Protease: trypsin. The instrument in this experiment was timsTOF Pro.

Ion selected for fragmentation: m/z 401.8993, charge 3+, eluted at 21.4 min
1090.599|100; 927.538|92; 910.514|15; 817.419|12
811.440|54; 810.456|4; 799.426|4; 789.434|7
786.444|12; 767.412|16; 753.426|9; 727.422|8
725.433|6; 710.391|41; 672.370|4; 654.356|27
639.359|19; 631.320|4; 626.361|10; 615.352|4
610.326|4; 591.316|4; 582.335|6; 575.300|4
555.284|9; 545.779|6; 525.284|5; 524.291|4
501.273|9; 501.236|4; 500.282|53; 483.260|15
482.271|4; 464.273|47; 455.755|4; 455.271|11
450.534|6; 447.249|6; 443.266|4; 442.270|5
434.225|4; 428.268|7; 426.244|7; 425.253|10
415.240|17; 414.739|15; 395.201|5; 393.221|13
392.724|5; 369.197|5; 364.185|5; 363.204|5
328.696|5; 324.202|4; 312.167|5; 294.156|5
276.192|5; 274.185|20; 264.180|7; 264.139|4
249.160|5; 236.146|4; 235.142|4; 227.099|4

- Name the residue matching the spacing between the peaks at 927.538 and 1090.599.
  The gap comes to 163.061. The residue that fits is tyrosine (Y), residue mass 163.063.

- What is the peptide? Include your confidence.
  LYVTARPEVR (confidence 0.99)

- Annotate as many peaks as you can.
  1090.599 (y9), 927.538 (y8), 811.440 (y7-NH3), 500.282 (y4), 464.273 (y8^2), 710.391 (y6-NH3), 274.185 (y2), 639.359 (y5-NH3), 414.739 (y7^2), 483.260 (y4-NH3), 910.514 (y8-NH3), 455.271 (y8-H2O^2), 727.422 (y6), 426.244 (internal TARP), 249.160 (a2), 392.724 (b7-NH3^2), 328.696 (y5^2), 364.185 (internal YVT), 810.456 (y7-H2O), 482.271 (y4-H2O), 455.755 (y8-NH3^2)

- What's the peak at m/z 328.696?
  The peak at m/z 328.696 comes from y5^2, that is, the last 5 residues (RPEVR), charge 2+.

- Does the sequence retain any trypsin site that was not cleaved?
  Missed cleavages: none.

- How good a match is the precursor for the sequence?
  Referenced to the computed m/z of 401.8997, the error is -0.9 ppm.